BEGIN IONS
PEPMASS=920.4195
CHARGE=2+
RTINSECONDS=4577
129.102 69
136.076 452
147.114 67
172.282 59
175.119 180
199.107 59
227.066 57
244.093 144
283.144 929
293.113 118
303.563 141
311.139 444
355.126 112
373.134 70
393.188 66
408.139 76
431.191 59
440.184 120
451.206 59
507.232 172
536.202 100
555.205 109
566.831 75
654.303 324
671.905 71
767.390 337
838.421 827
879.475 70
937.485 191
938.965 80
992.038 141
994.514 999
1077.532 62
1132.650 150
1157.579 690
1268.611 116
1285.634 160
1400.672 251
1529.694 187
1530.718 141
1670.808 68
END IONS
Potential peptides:
1. FYEDQYGVALFNSMR [high]
PTMs: none | Calculated mass: 1838.8298 Da | Explained intensity: 83% | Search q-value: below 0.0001 | Organism: Bos taurus | Precursor neutral mass: 1838.824 Da | Residues the ladder does not order: F1-Y2, S13-M14
Annotated peaks: {"imm. Y": 136.076, "y1": 175.119, "DQ internal": 244.093, "a2": 283.144, "YE internal": 293.113, "b2": 311.139, "EDQ-H2O internal": 355.126, "EDQ internal": 373.134, "y3": 393.188, "YED internal": 408.139, "b3": 440.184, "y4": 507.232, "YEDQ internal": 536.202, "b4": 555.205, "y5": 654.303, "y6": 767.390, "y7": 838.421, "y8": 937.485, "y9": 994.514, "y10": 1157.579, "y11-NH3": 1268.611, "y11": 1285.634, "y12": 1400.672, "y13": 1529.694}

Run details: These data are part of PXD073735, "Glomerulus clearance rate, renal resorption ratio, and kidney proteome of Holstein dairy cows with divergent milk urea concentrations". The sample material stems from Bos taurus. The protease used was trypsin. The instrument in this experiment was Q Exactive HF.